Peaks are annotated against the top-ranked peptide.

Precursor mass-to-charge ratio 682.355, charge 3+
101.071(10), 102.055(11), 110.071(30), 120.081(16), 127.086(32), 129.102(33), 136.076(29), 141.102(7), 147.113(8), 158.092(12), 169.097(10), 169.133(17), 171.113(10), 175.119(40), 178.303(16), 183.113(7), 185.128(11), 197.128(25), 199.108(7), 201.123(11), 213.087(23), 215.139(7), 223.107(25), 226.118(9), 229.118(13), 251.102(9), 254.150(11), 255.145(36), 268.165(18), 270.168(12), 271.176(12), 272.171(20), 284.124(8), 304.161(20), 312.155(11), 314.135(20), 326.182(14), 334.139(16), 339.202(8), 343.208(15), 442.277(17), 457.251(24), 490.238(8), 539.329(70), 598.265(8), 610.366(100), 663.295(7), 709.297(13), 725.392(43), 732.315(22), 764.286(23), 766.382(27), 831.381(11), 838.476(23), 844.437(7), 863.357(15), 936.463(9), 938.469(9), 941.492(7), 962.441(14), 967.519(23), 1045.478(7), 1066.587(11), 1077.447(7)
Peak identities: 175.119 [y1 +R], 272.171 [y2 +P], 343.208 [y3 +A], 442.277 [y4 +V], 539.329 [y5 +P], 270.168 [y5^2+], 610.366 [y6 +A], 725.392 [y7 +D], 838.476 [y8 +I], 967.519 [y9 +E], 1066.587 [y10 +V], 271.176 [b2 +VK(carb)], 490.238 [b9^2+], 158.092 [y1-NH3], 255.145 [y2-NH3], 326.182 [y3-NH3], 254.150 [b2-NH3], 127.086 [b2-H2O^2+], 962.441 [b9-NH3], 141.102 [internal-AP-CO], 169.097 [internal-AP], 169.133 [internal-PV-CO], 171.113 [internal-VA], 197.128 [internal-PV], 201.123 [internal-VE-CO], 229.118 [internal-VE], 268.165 [internal-APV], 284.124 [internal-DAP], 339.202 [internal-APVA], 101.071 [immonium Q], 102.055 [immonium E], 110.071 [immonium H]
Leading candidate: VK(carb)NNGHSAQVEIDAPVAPR
Confidence in the match: 70%
Alternatives: (carb)-VKNNGHSAQVEIDAPVAPR (confidence 20%)
Same sequence; the site is what is uncertain.
Observed mass: 2044.043 Da

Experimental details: Organism(s): Scylla paramamosain. The proteins underwent trypsin digestion. These are HCD spectra acquired on Orbitrap Fusion Lumos.